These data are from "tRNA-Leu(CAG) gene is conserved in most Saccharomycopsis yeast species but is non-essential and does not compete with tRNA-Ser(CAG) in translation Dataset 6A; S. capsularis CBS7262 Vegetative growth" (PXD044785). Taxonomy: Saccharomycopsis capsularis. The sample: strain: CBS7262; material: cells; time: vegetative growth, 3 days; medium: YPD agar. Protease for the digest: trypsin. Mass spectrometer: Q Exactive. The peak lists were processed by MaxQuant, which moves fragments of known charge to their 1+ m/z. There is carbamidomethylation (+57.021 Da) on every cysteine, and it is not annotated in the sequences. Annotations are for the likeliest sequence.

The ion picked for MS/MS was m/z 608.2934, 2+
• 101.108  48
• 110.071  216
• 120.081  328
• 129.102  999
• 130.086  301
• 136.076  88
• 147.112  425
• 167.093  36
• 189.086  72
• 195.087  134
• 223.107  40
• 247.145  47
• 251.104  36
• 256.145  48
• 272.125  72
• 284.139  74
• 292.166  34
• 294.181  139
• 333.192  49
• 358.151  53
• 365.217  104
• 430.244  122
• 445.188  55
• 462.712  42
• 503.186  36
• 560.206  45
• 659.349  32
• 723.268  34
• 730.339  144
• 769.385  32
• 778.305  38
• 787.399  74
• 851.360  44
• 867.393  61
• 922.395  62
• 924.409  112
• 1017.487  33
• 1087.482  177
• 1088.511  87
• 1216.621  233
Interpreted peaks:
y1 +K 147.11
y2 +F 294.18
y3 +A 365.22
y6 +SYD 730.34
y7 +H 867.39
y8 +G 924.41
y8++ 462.71
y9 +Y 1087.48
b2 +KY 292.17
b7 851.36
b8 +A 922.40
y1-H2O 129.10
y1-NH3 130.09
a1 101.11
internal GH-CO 167.09
internal GH 195.09
internal SY-CO 223.11
internal SY 251.10
internal YGH 358.15
internal HSYD 503.19
immonium H 110.07
immonium F 120.08
immonium Y 136.08
Best hit: KYGHSYDAFK
Match confidence: almost certain, 99%
Calculated mass: 1214.5720 Da
Mass error: +0.2 ppm
Share of listed intensity explained: 76%
Bonds covered: 7 of 9
Protein: Translation initiation factor eIF2 subunit alpha (DASC09_025790, A0AAV5QKV1)
Protein positions: 137-146
Precursor neutral mass: 1214.572 Da